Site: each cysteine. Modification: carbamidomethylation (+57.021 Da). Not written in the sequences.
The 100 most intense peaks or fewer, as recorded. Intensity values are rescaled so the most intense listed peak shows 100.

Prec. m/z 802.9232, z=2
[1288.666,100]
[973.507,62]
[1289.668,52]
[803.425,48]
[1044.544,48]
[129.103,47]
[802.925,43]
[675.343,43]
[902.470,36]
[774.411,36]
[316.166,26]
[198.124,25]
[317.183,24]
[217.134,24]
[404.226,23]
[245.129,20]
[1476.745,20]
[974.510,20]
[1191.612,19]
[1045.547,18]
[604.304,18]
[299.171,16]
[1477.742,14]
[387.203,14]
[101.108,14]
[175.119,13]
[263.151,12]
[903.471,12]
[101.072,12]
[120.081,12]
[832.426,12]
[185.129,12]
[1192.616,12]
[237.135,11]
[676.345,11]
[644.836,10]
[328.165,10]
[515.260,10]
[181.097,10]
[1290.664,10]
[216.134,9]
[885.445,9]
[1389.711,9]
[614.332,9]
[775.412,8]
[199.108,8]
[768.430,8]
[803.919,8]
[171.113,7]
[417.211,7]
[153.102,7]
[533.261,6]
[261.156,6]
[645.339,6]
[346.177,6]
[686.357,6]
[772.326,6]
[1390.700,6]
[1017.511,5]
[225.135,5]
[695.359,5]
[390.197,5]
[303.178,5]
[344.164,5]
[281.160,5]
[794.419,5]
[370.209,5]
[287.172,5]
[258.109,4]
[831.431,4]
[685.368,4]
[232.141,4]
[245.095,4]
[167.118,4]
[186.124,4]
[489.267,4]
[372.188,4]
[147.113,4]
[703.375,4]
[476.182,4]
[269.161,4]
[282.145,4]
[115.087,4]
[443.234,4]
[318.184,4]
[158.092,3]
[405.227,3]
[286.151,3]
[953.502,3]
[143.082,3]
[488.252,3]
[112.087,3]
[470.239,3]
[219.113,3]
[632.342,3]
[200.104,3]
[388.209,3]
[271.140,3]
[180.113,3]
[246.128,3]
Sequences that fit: {"KSTPFAAQVAAETAGR": "very high"}
Mods: none
Precursor error: +0.0 ppm
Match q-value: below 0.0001
Neutral mass: 1603.832 Da
Order not fixed by the main ion series: A11-E12
What each peak is: 175.12 (y(1)+), 232.14 (y(2)+), 303.18 (y(3)+), 404.23 (y(4)+), 604.30 (y(6)+), 675.34 (y(7)+), 774.41 (y(8)+), 902.47 (y(9)+), 973.51 (y(10)+), 1044.54 (y(11)+), 1191.61 (y(12)+), 1288.67 (y(13)+), 644.84 (y(13)++), 1389.71 (y(14)+), 695.36 (y(14)++), 1476.75 (y(15)+), 216.13 (b(2)+), 317.18 (b(3)+), 632.34 (b(6)+), 703.38 (b(7)+), 831.43 (b(8)+), 158.09 (y(1)-NH3+), 286.15 (y(3)-NH3+), 387.20 (y(4)-NH3+), 515.26 (y(5)-H2O+), 885.45 (y(9)-NH3+), 198.12 (b(2)-H2O+), 199.11 (b(2)-NH3+), 299.17 (b(3)-H2O+), 614.33 (b(6)-H2O+), 685.37 (b(7)-H2O+), 686.36 (b(7)-NH3+), 101.11 (a(1)+), 802.93 (parent++), 115.09 (int AA-CO), 143.08 (int AA), 171.11 (int VA), 200.10 (int AQ), 217.13 (int PF-CO), 219.11 (int FA), 245.13 (int PF), 271.14 (int AAQ), 316.17 (int PFA), 328.17 (int TPF-H2O), 346.18 (int TPF), 370.21 (int AAQV), 417.21 (int TPFA), 101.07 (imm. Q), 112.09 (imm. R-NH3), 120.08 (imm. F), 318.18 (b(3)+ M+1), 388.21 (y(4)-NH3+ M+1), 405.23 (y(4)+ M+1), 645.34 (y(13)++ M+1), 676.35 (y(7)+ M+1), 775.41 (y(8)+ M+1), 803.43 (parent++ M+1), 903.47 (y(9)+ M+1), 974.51 (y(10)+ M+1), 1045.55 (y(11)+ M+1), 1192.62 (y(12)+ M+1), 1289.67 (y(13)+ M+1), 1290.66 (y(13)+ M+2), 1477.74 (y(15)+ M+1)
Probable co-eluting peptide: MSQELGQPM[+15.9949]VVENK [z=2] - 147.11 (y(1)+), 261.16 (y(2)+), 390.20 (y(3)+), 476.18 (b(4)+), 489.27 (y(4)+), 832.43 (y(7)+), 1017.51 (y(9)+)

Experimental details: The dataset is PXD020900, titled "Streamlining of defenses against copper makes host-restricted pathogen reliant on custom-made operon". The analysed material came from Bordetella bronchiseptica. The sample: material: cells; medium: Stainer-Scholte medium. Enzymatic digestion was performed using trypsin. Mass spectrometer used: Q Exactive.